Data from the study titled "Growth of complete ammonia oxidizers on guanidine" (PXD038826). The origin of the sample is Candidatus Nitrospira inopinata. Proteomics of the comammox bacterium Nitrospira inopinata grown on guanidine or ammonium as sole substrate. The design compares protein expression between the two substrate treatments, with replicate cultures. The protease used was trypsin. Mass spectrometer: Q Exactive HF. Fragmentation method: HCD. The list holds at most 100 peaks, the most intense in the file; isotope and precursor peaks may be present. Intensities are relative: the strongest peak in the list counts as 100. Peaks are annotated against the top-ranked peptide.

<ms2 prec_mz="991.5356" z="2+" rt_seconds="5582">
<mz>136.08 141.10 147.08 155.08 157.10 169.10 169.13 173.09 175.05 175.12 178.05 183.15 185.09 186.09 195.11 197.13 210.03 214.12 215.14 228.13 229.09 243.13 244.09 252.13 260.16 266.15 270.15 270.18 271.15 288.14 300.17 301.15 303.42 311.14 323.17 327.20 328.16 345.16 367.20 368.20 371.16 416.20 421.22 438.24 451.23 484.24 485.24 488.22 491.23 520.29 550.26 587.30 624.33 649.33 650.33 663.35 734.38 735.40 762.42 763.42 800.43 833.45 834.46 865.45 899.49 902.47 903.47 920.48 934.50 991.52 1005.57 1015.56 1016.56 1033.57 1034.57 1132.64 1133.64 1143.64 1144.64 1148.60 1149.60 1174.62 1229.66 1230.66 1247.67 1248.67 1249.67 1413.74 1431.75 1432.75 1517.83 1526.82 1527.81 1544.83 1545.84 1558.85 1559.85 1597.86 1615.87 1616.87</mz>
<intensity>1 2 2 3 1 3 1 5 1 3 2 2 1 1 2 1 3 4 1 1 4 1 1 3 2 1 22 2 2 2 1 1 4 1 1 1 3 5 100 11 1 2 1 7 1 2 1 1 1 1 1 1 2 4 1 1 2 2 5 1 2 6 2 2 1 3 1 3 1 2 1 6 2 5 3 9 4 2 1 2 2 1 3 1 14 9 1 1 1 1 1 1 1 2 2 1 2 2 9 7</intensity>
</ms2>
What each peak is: [(173.09, "y2"), (270.15, "y3"), (367.20, "y4"), (438.24, "y5"), (735.40, "y8"), (800.43, "y16++"), (197.13, "b2"), (520.29, "b5"), (649.33, "b6"), (762.42, "b7"), (833.45, "b8"), (920.48, "b9"), (1033.57, "b10"), (1132.64, "b11"), (1247.67, "b12"), (624.33, "b12++"), (1431.75, "b14"), (1544.83, "b15"), (1615.87, "b16"), (155.08, "y2-H2O"), (252.13, "y3-H2O"), (266.15, "b3-H2O"), (902.47, "b9-H2O"), (1015.56, "b10-H2O"), (1229.66, "b12-H2O"), (1413.74, "b14-H2O"), (1526.82, "b15-H2O"), (1597.86, "b16-H2O"), (169.13, "a2"), (1005.57, "a10"), (141.10, "int AP-CO"), (157.10, "int PS-CO"), (169.10, "int AP"), (185.09, "int PS"), (195.11, "int PP"), (215.14, "int EL-CO"), (243.13, "int EL"), (323.17, "int APPG"), (421.22, "int PSVH"), (451.23, "int HELA"), (550.26, "int PSVHE"), (663.35, "int PSVHEL"), (271.15, "y3 iso1"), (368.20, "y4 iso1"), (763.42, "b7 iso1"), (834.46, "b8 iso1"), (1016.56, "b10-H2O iso1"), (1034.57, "b10 iso1"), (1133.64, "b11 iso1"), (1230.66, "b12-H2O iso1"), (1248.67, "b12 iso1"), (1249.67, "b12 iso2"), (1432.75, "b14 iso1"), (1545.84, "b15 iso1"), (1616.87, "b16 iso1")]
Matches:
#1 VPSVHELASLVDPSIAPPGP - very high
Molecular formula: C90H144N22O28 | Calculated mass: 1981.0520 Da | Precursor error: +2.3 ppm | Bonds covered: 15 of 19 | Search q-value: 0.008 | Neutral mass: 1981.057 Da | Cleavage: one end was not made by the enzyme | Residues whose order the peaks leave open: V1-P2, S3-V4, P13-S14, G19-P20